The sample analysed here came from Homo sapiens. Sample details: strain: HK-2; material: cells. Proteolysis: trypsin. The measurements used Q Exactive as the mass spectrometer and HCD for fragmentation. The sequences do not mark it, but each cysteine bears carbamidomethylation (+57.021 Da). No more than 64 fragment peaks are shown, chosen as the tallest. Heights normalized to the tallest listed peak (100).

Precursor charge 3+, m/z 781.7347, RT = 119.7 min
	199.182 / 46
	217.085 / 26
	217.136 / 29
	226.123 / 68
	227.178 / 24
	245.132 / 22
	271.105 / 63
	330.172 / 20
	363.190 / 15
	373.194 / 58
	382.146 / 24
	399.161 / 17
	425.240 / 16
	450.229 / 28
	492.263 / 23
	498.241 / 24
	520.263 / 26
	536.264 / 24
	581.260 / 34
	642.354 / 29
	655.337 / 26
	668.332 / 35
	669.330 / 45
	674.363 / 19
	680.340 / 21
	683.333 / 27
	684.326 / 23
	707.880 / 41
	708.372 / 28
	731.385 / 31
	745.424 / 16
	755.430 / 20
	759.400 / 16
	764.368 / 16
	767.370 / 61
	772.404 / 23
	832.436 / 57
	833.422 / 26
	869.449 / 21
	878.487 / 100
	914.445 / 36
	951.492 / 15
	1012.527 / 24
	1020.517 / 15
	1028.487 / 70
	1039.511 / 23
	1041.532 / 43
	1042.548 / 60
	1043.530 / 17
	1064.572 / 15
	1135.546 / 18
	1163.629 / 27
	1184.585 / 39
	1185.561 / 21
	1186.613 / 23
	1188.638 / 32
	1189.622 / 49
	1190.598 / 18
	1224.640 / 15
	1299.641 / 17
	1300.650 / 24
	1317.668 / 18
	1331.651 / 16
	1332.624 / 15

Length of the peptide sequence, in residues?
Residue count: 21.

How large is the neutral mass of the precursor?
It is 2342.182 Da, since (m/z − 1.00728) × 3 gives that value.

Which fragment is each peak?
[(199.182, "a2+"), (227.178, "b2+"), (330.172, "ISE internal"), (363.190, "y3+"), (425.240, "b4-H2O+"), (450.229, "y4+"), (581.260, "y5+"), (642.354, "b6+"), (680.340, "y6+"), (755.430, "b7+"), (767.370, "y7+"), (914.445, "y8+"), (1012.527, "b9+"), (1028.487, "y9+"), (1184.585, "y11+"), (1331.651, "y12+")]

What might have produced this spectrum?
LISEAQIQEFGVNFSVMSSEK
P(correct): 0.99

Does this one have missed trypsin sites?
The peptide contains none.

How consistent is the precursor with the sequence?
Expected m/z 781.7227; deviation +15.3 ppm.